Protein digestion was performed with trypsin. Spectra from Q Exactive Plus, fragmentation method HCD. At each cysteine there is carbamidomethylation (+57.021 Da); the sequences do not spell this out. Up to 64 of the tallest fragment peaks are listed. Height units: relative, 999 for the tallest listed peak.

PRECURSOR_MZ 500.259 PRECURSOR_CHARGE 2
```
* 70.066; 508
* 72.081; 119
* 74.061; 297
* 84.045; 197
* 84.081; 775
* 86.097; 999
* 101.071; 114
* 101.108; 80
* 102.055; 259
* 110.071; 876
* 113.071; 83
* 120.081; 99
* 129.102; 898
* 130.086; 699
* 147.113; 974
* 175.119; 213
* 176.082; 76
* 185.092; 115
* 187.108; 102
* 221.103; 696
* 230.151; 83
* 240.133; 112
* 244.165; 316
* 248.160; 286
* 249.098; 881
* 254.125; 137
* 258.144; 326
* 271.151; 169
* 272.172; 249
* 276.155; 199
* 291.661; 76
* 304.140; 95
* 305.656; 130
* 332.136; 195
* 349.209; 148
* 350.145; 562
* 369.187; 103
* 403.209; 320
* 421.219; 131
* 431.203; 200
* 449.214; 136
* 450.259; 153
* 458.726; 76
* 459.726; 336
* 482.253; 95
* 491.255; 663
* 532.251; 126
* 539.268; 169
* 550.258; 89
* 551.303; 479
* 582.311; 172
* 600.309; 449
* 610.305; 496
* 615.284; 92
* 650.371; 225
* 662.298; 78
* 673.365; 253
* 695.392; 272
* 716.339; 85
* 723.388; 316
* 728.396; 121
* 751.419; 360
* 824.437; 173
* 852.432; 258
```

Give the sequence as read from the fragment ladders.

Precursor m/z 500.259, charge 2+, neutral mass 998.503 Da.

From the C-terminus, the y series, with water plus one proton (19.018) as its origin:
y1 147.113: +128.095 = K
y2 248.160: +101.047 = T
y3 349.209: +101.049 = T
y4 450.259: +101.050 = T
y5 551.303: +101.044 = T
y6 650.371: +99.068 = V
y7 751.419: +101.048 = T
Gap from the last y ion to MH+: 248.09 = possibly M(+15.99) + T (order not shown)

b ions read from the N-terminal end; the starting point is a proton (1.007):
b2 249.098: +248.091 = possibly M(+15.99) + T (order not shown)
b3 350.145: +101.047 = T
b4 449.214: +99.069 = V
b5 550.258: +101.044 = T

Combined: [gap 248.091]TVTTTTK. These steps give only the mass of each gap.

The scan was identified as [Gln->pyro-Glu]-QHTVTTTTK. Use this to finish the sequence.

The gap of 248.091 is [Gln->pyro-Glu]-QH, calculated 248.091.
The peptide's calculated mass is 998.503 Da.

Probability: 99%
Annotated peaks:
ion	m/z
y1	147.113
y2	248.160
y3	349.209
y4	450.259
y5	551.303
y5^2	276.155
y6	650.371
y7	751.419
b2	249.098
b3	350.145
b4	449.214
b5	550.258
y1-18	129.102
y1-17	130.086
y2-18	230.151
b3-18	332.136
b4-18	431.203
b5-18	532.251
a1	84.045
a2	221.103
a4	421.219
parent-18^2	491.255
immonium V	72.081
immonium T	74.061
immonium K-17	84.081
immonium Q	101.071
immonium K	101.108
immonium H	110.071